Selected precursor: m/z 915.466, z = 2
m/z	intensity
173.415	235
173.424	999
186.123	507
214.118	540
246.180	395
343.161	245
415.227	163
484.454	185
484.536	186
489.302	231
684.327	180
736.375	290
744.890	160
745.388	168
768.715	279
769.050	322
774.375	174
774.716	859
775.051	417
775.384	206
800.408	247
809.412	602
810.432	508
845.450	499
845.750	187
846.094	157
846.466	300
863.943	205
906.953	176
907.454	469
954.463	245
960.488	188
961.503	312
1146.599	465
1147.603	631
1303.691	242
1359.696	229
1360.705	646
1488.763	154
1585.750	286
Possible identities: {"NVEQGGVSVDGEAVKDVK": "probable, 90%"}
Mods: none; Formula: C76H128N22O30; Calculated monoisotopic mass: 1828.9167 Da; Protein match: Tyrosine--tRNA ligase (tyrS, C0D589); Residues: 363-380; Species: [Clostridium] asparagiforme
Fragment assignments: 1147.603: y11 M+1; 214.118: b2; 186.123: a2; 1146.599: y11; 246.180: y2; 343.161: b3; 489.302: y4; 1359.696: y14; 960.488: y9; 684.327: b7; 906.953: p-NH3++

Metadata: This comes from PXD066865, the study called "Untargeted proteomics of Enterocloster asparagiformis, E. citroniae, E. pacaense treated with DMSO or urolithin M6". Sample details: material: cell lysate; treatment: vehicle (DMSO); time: 4 h. Enzyme: trypsin. MS instrument: Orbitrap Fusion.